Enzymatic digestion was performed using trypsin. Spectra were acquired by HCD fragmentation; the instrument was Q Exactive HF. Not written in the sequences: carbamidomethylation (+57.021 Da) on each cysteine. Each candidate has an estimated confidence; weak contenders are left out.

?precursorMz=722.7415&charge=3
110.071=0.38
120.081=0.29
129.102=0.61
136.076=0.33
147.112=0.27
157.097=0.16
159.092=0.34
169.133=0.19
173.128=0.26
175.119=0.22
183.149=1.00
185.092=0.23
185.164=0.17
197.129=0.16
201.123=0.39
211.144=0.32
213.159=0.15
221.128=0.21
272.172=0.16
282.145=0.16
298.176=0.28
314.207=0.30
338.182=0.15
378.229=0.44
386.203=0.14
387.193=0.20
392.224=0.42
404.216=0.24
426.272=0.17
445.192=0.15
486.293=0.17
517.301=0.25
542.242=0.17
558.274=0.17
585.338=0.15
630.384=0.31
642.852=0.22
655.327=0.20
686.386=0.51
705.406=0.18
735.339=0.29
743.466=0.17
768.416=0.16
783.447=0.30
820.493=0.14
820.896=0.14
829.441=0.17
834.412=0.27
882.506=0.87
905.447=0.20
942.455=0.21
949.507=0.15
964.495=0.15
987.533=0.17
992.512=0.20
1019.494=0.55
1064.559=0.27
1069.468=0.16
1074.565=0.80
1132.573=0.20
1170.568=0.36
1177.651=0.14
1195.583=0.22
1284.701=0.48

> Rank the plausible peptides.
{"SPLKPYPVPISDEILIQEK": "99%"}

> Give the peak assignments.
882.506 b8, 1074.565 y9, 129.102 y1-H2O, 686.386 b6, 1284.701 y11, 392.224 b7++, 136.076 immonium Y, 630.384 y5, 783.447 b7, 298.176 b3, 147.112 y1, 517.301 y4, 404.216 y3, 185.092 b2, 642.852 y11++, 655.327 int PISDEI, 387.193 y3-NH3, 542.242 int PISDE, 743.466 y6, 426.272 b4, 987.533 y8, 157.097 a2, 445.192 int ISDE, 386.203 y3-H2O

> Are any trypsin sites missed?
Zero missed sites.

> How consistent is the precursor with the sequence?
The calculated m/z is 722.7401, so the error is +2.0 ppm.

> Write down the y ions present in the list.
y1, y3, y4, y5, y6, y8, y9 and y11.